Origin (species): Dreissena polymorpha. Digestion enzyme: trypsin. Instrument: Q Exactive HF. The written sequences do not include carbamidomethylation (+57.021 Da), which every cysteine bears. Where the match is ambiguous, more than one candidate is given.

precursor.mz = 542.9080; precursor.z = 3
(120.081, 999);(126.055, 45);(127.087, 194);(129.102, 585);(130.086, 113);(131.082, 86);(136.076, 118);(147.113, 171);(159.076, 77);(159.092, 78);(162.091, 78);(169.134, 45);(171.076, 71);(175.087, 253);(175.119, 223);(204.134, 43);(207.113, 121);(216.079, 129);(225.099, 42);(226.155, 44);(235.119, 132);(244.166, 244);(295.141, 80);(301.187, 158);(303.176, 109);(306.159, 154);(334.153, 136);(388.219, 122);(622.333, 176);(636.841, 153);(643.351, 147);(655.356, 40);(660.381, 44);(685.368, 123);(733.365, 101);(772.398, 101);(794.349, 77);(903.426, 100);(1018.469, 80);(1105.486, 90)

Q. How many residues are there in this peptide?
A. A total of 14 residues.

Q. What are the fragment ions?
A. imm. F 120.081, y1-H2O 129.102, y2 244.166, y1 147.113, y5 643.351, a2 207.113, y1-NH3 130.086, y6 772.398, y7 903.426, y9 1105.486, y8 1018.469, y2-H2O 226.155

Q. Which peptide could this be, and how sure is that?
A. FSTDASDMEENRPK
P(correct): 99%
Lower-ranked matches: none in contention

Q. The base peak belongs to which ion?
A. The identity of the m/z 120.081 peak is imm. F: the immonium ion of phenylalanine.